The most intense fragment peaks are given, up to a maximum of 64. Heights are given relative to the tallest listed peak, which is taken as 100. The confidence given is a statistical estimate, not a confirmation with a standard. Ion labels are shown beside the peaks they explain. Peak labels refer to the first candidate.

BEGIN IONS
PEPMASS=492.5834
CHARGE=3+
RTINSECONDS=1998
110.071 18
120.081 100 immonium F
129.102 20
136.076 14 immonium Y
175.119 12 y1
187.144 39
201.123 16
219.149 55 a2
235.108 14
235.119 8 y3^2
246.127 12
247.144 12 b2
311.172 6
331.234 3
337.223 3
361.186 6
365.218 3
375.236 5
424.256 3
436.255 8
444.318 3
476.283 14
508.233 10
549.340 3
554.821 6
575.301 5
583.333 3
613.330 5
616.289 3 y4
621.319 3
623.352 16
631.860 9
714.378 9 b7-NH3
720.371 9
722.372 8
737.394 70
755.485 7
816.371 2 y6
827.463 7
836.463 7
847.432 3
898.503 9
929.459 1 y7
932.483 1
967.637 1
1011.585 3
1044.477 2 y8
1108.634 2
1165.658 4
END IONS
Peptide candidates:
1. FVGKDLAEFYMR 99%
PTMs: none
Molecular formula: C69H102N16O18S
Calculated mass: 1474.7279 Da
Precursor error: +0.3 ppm
Order not fixed by the main ion series: F1-V2, G3-K4, A7-E8, Y10-M11

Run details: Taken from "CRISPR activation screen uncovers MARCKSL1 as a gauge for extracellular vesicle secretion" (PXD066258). Origin (species): Homo sapiens. Proteolysis: trypsin. For these spectra the fragmentation method was HCD.